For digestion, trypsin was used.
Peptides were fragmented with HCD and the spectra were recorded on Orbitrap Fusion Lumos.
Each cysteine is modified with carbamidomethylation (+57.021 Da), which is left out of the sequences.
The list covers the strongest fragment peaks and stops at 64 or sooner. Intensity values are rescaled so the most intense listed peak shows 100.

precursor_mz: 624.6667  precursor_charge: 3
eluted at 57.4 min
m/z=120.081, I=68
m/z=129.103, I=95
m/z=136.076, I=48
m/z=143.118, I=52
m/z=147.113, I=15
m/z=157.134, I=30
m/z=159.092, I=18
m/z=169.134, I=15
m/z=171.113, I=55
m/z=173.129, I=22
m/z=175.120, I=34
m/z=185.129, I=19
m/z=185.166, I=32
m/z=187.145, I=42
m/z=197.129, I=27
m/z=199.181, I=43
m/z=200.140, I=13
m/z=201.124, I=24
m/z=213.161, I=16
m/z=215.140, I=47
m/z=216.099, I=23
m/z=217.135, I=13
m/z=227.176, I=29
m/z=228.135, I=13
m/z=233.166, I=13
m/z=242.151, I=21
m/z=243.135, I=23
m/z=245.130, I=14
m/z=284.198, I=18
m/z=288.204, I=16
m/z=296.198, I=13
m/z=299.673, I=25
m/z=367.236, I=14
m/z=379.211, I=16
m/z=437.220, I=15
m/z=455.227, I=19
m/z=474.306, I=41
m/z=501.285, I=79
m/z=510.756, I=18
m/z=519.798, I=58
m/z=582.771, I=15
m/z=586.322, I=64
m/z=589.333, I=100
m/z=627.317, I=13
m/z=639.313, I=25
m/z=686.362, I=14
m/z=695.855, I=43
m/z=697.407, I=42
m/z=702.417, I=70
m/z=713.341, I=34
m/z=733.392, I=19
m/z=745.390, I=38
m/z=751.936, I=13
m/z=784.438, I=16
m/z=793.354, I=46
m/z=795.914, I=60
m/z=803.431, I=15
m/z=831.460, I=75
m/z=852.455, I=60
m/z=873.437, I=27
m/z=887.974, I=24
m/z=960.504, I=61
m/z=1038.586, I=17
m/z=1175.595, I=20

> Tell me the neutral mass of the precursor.
The expression (m/z − 1.00728) × 3 evaluates to 1870.978 Da.

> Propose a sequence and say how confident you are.
GAKPFPVSQEEIDSVLR
Confidence in the match: 99%

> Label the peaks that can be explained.
y1 = 175.120 | y2 = 288.204 | y4 = 474.306 | y5 = 589.333 | y6 = 702.417 | y7 = 831.460 | y8 = 960.504 | y10 = 1175.595 | y12++ = 686.362 | b5 = 501.285 | b6++ = 299.673 | b7 = 697.407 | b8 = 784.438 | imm(F) = 120.081

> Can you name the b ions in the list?
b5, b6, b7 and b8.

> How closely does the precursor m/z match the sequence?
With a calculated m/z of 624.6669, the error comes to -0.3 ppm.